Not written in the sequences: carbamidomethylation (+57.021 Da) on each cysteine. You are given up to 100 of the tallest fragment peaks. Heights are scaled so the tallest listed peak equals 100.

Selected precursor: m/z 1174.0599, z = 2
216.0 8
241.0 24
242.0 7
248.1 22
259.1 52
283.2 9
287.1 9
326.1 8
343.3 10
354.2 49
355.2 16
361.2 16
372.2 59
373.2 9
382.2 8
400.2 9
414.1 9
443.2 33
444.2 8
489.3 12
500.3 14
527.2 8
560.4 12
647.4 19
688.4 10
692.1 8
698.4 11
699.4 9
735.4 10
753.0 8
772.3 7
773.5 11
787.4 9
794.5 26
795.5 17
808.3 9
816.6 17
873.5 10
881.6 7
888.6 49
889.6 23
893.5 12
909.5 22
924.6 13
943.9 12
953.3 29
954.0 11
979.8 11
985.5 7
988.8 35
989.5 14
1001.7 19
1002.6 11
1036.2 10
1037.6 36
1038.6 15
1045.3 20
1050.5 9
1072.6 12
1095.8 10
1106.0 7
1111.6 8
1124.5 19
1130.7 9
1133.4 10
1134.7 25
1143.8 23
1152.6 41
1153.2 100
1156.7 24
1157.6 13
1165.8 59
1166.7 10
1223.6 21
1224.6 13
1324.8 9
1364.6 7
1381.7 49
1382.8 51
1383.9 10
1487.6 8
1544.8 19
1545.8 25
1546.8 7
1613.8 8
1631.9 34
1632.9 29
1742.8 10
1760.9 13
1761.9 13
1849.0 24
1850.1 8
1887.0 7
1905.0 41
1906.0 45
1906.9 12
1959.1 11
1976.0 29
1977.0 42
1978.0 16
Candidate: [+43.0058]-GGTIAGSESYGTADKDFSAQLTK [0.85]
Calculated mass: 2346.0975 Da
Share of listed intensity explained: 60%
Cleavages seen: 20 of 22
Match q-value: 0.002
Observed mass: 2346.105 Da
What each peak is:
372.2 → b(4)
259.1 → b(3)
1382.8 → y(13) M+1
1381.7 → y(13)
354.2 → b(4)-H2O
1906.0 → y(18) M+1
1977.0 → y(19) M+1
1152.6 → y(10)
1905.0 → y(18)
1037.6 → y(9)
988.8 → y(19)^2+
1631.9 → y(15)
443.2 → b(5)
1976.0 → y(19)
953.3 → y(18)^2+
1632.9 → y(15) M+1
794.5 → y(7)
1134.7 → y(10)-H2O
241.0 → b(3)-H2O
248.1 → y(2)
909.5 → y(8)
1223.6 → y(11)
1045.3 → y(20)^2+
1544.8 → y(14)
1124.5 → b(12)
647.4 → y(6)
816.6 → y(15)^2+
795.5 → y(7) M+1
355.2 → b(4)-H2O M+1
361.2 → y(3)
1038.6 → y(9) M+1
500.3 → b(6)
924.6 → y(17)^2+
1224.6 → y(11) M+1
1760.9 → y(16)
1761.9 → y(16) M+1
489.3 → y(4)
560.4 → y(5)
698.4 → b(8)-H2O
1095.8 → y(21)^2+
343.3 → y(3)-H2O
688.4 → a(8)
1050.5 → b(21)^2+
373.2 → b(4) M+1
1324.8 → y(12)
444.2 → b(5) M+1
1364.6 → y(13)-NH3
1887.0 → y(18)-H2O

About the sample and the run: Proteins were digested with trypsin. The spectra come from Orbitrap Fusion Lumos, and fragmentation was by HCD. The fragment scans are low resolution (about ±0.5 m/z).